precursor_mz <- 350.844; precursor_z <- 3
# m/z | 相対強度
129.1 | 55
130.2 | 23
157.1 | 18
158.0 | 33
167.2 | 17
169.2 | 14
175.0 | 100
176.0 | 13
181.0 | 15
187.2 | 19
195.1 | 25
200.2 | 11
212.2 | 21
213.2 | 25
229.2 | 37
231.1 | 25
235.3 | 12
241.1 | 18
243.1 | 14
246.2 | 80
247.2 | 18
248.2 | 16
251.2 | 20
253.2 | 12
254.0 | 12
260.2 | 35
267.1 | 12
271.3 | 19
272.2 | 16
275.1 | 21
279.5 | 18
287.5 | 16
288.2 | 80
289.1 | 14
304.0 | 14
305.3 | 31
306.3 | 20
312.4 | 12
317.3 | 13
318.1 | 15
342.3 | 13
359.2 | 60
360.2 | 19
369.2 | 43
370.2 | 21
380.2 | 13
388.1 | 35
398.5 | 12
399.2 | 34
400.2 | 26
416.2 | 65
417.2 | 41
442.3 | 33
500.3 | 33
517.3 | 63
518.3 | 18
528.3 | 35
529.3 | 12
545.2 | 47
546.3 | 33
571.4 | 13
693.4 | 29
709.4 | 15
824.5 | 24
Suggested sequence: RMQEM(ox)IAR
How sure: 99%
Competing matches: nothing close
Cleavages seen: 6 of 7; Species: Homo sapiens
Marked peaks:
129.1,a1
157.1,y1-H2O
175.0,y1
246.2,y2
254.0,y4^2
260.2,a2
288.2,b2
318.1,y5^2
359.2,y3
360.2,y3 iso1
388.1,a3
399.2,b3-NH3
416.2,b3
545.2,b4

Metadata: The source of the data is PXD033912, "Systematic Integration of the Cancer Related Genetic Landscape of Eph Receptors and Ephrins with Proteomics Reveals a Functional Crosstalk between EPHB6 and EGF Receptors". Origin (species): Homo sapiens. Measured on Orbitrap Fusion. The fragment scans are low resolution (about ±0.5 m/z).